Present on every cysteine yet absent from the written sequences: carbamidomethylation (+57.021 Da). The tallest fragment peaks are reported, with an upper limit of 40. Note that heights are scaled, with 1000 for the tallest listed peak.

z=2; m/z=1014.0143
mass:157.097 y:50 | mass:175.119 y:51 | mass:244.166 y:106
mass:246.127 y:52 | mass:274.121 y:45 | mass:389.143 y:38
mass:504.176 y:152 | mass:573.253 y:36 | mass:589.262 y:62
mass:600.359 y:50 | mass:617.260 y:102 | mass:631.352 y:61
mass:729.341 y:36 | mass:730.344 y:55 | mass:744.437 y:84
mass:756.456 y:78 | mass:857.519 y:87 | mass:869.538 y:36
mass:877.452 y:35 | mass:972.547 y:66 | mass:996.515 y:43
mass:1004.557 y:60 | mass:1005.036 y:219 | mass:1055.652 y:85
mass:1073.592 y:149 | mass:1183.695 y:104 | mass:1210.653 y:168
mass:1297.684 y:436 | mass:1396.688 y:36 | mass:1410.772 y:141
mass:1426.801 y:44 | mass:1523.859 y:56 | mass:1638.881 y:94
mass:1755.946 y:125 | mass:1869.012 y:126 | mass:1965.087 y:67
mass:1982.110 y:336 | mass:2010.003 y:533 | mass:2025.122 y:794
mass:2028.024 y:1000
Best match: CLDDLISHTDIINTIQR
Confidence: 99%
Elemental formula: C85H143N25O30S | Calculated monoisotopic mass: 2026.0153 Da | Share of listed intensity explained: 33% | Backbone bonds with an ion: 12 of 16 | Source protein: Activator 1 subunit 5 (NEMVEDRAFT_v1g166542, A7S523) | Taxon: Nematostella vectensis | Precursor neutral mass: 2026.014 Da
Fragment matches: 1297.684 y11 | 1210.653 y10 | 504.176 b4 | 1073.592 y9 | 1410.772 y12 | 617.260 b5 | 1638.881 y14 | 857.519 y7 | 744.437 y6 | 972.547 y8 | 589.262 a5 | 631.352 y5 | 1523.859 y13 | 730.344 b6 | 246.127 a2 | 175.119 y1 | 274.121 b2 | 1396.688 b12 | 877.452 y15(2+)

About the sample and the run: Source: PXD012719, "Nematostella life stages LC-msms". The sample derives from Nematostella vectensis. Proteins were proteolysed with trypsin. Instrument used: Q Exactive. Note that fragments of known charge are reported as if singly charged.